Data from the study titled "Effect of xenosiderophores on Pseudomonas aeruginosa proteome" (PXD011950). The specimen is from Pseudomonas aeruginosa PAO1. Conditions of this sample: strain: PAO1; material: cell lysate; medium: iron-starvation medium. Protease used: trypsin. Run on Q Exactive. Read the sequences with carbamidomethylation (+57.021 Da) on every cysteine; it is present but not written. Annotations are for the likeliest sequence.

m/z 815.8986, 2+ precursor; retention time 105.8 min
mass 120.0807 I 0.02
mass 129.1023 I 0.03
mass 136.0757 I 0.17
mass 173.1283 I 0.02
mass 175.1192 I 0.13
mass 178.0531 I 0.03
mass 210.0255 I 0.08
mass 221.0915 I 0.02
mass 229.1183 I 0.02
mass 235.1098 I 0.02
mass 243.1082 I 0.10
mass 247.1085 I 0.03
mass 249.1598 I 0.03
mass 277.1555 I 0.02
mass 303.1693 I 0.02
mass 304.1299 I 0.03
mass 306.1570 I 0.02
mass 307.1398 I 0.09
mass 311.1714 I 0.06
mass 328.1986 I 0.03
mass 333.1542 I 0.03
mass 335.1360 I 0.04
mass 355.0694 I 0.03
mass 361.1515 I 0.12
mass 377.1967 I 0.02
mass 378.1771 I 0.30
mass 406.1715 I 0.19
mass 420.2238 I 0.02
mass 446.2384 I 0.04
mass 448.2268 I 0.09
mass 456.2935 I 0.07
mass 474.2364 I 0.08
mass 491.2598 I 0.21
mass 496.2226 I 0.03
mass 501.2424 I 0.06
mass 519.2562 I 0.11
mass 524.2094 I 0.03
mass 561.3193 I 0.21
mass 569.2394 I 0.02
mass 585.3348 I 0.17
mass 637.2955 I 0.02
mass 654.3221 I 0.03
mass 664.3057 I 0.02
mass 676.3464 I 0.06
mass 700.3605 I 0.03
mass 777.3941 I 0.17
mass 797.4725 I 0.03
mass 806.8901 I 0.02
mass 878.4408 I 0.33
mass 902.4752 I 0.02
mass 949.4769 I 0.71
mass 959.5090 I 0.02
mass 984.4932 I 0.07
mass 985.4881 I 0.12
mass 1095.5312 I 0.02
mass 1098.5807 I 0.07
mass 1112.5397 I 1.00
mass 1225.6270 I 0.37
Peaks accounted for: 175.1192 -> y1 +R; 306.1570 -> y2 +M; 377.1967 -> y3 +A; 561.3193 -> y5 +LA; 676.3464 -> y6 +D; 777.3941 -> y7 +T; 878.4408 -> y8 +T; 949.4769 -> y9 +A; 1112.5397 -> y10 +Y; 1225.6270 -> y11 +L; 243.1082 -> b4; 406.1715 -> b5 +Y; 519.2562 -> b6 +L; 501.2424 -> b6-H2O; 664.3057 -> b7-H2O; 378.1771 -> a5; 491.2598 -> a6; 806.8901 -> parent-H2O++; 221.0915 -> int(GY); 229.1183 -> int(DL); 235.1098 -> int(YA); 249.1598 -> int(YL-CO); 277.1555 -> int(YL); 335.1360 -> int(GGGY); 136.0757 -> imm(Y)
Best match: AGGGYLYATTDLAAMR (very high, 99%)
Modifications: none; Explained intensity: 73%; Backbone bonds with an ion: 11 of 15; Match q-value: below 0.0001; Order not fixed by the main ion series: A1-G4, L12-A13